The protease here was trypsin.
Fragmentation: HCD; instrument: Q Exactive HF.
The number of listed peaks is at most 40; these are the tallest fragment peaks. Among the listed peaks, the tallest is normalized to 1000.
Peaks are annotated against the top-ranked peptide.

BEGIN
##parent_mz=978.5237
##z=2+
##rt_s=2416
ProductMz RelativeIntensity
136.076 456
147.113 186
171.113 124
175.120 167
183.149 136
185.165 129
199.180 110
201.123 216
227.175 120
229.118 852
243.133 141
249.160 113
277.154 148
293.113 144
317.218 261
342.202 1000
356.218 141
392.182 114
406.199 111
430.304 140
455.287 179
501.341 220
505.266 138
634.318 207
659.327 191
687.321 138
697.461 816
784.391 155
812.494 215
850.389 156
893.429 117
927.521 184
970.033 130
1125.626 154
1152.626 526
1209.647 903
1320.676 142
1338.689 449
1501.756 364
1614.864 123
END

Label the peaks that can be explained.
147.113,y1
317.218,y3
430.304,y4
501.341,y5
697.461,y7
812.494,y8
927.521,y9
1152.626,y11
1209.647,y12
1338.689,y13
1501.756,y14
229.118,b2
342.202,b3
455.287,b4
1320.676,y13-H2O
201.123,a2
171.113,int(VA)
199.180,int(LL-CO)
227.175,int(LL)
243.133,int(EL)
249.160,int(LY-CO)
277.154,int(LY)
293.113,int(YE)
356.218,int(ELL)
406.199,int(LYE)
136.076,Imm-Y

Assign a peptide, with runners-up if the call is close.
VELLYEGPQDDPVALGIK
Confidence: very high

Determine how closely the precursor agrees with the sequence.
Calculation gives m/z 978.5199, hence an error of +3.9 ppm.